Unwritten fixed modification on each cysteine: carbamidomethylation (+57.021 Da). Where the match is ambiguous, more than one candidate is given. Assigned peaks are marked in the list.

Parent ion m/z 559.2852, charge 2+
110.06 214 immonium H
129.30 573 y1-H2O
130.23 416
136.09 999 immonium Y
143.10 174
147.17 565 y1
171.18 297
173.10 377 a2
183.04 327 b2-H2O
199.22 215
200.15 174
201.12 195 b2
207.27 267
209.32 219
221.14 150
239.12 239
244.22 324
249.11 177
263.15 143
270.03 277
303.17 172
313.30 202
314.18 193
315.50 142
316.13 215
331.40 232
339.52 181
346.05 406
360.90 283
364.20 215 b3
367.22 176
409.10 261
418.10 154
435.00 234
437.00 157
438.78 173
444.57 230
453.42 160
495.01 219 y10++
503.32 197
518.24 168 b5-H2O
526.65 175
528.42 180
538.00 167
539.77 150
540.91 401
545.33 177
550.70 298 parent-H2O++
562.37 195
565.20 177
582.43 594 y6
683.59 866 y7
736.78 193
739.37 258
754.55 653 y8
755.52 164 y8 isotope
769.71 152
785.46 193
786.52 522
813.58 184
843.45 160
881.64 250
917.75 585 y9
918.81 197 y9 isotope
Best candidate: EAYATGHAGLK - 0.99
Theoretical neutral mass: 1116.5564 Da
Precursor mass error: -0.5 ppm
Source protein: DNA gyrase subunit A (gyrA, Q9RT53)
Protein positions: 226-236
Observed mass: 1116.556 Da
Order not fixed by the main ion series: G6-L10

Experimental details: Digestion was done with trypsin. The spectra were recorded with HCD fragmentation. Fragments were measured at unit resolution, so match them within 0.5 m/z.